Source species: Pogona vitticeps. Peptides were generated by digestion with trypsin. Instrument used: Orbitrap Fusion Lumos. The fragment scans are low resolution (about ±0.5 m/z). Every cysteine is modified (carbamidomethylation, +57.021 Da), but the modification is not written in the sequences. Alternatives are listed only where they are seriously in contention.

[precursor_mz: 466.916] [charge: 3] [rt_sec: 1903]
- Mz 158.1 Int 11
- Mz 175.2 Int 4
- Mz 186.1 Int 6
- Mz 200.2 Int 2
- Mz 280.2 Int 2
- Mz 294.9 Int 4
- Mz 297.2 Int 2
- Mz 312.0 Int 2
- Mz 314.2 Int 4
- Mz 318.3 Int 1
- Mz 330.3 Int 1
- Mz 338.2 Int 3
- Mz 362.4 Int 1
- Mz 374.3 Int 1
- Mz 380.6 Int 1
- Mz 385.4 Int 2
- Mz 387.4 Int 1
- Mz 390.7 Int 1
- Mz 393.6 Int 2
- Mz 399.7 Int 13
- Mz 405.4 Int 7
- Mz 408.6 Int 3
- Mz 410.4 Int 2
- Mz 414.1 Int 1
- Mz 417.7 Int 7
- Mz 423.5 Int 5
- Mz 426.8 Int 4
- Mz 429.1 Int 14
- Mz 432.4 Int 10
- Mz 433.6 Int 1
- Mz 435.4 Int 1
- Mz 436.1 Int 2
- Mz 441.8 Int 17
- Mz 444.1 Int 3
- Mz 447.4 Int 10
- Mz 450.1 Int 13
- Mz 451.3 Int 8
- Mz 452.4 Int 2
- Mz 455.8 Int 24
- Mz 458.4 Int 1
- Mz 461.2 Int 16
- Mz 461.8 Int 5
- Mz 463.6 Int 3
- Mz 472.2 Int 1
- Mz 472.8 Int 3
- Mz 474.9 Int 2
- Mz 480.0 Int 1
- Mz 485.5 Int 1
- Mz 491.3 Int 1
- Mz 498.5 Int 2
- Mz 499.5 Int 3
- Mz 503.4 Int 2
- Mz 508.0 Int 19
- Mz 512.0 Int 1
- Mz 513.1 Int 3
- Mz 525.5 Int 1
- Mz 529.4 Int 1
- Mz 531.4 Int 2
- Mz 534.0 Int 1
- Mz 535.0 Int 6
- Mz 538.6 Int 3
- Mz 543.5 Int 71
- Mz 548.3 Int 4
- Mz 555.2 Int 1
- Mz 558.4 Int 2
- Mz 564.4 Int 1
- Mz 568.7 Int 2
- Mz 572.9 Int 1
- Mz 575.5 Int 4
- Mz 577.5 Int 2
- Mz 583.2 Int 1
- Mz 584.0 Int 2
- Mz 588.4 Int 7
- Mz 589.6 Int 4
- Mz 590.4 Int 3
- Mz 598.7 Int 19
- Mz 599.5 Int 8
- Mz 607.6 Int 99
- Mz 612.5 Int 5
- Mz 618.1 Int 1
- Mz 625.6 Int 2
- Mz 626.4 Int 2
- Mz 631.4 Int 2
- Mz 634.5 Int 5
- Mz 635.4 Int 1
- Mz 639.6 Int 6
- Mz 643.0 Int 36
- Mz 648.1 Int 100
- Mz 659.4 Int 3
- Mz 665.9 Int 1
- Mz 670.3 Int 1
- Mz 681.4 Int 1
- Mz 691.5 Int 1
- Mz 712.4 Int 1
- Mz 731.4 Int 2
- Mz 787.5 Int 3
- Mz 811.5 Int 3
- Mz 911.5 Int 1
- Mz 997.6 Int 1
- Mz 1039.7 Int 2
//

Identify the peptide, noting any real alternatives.
NAQAARQAHLYR
Confidence: 0.99

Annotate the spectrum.
158.1 a2 or y1-NH3, 175.2 y1, 186.1 b2, 314.2 b3, 338.2 y2, 429.1 y11+++, 461.2 prec-H2O+++, 474.9 b9++, 508.0 y8++, 543.5 y9++, 588.4 y4, 607.6 y10++, 612.5 b6, 643.0 y11++, 659.4 y5, 787.5 y6, 811.5 b8

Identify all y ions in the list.
y1, y2, y4, y5, y6, y8, y9, y10 and y11.

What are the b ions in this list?
b2, b3, b6, b8 and b9.

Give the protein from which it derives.
Pyruvate kinase (PKM, A0ABM5EXZ5), residues 494 to 505.

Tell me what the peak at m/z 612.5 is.
That peak, m/z 612.5, is b6: the first 6 residues (NAQAAR), charge 1+.